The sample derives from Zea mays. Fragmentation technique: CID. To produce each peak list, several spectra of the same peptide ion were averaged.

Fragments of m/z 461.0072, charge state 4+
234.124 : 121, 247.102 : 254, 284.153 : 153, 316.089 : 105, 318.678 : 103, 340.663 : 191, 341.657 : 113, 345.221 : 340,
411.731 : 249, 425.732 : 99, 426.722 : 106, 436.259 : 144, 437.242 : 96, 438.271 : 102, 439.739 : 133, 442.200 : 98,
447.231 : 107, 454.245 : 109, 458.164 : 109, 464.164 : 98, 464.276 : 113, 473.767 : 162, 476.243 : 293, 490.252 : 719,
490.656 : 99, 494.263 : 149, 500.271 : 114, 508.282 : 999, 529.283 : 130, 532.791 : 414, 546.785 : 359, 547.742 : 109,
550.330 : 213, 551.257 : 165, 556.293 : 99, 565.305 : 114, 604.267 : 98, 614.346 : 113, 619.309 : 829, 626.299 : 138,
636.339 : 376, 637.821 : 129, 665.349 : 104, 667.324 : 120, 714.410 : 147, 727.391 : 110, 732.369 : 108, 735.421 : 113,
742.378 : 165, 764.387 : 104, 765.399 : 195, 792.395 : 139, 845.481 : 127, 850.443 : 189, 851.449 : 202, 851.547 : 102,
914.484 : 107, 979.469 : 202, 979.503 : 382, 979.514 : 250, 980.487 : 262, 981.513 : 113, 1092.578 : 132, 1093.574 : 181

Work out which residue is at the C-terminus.
R = arginine.

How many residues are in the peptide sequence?
A total of 15 residues.

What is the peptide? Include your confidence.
{"SVLHIYHELIQYGLR": 0.99}

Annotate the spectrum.
284.153 = b7+++, 318.678 = y5++, 345.221 = y3+, 425.732 = b7++, 437.242 = b4+, 490.252 = b8++, 508.282 = y4+, 546.785 = b9++, 550.330 = b5+, 556.293 = b14+++, 619.309 = y5-NH3+, 636.339 = y5+, 637.821 = y10-NH3++, 732.369 = y6-NH3+, 845.481 = y7-NH3+, 850.443 = b7+, 851.449 = b7+ iso1, 979.503 = b8+, 1092.578 = b9+

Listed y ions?
y3, y4 and y5.

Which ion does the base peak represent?
m/z 508.282 is due to y4+, that is, the last 4 residues (YGLR), charge 1+.

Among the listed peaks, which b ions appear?
b4, b5, b7, b8, b9 and b14.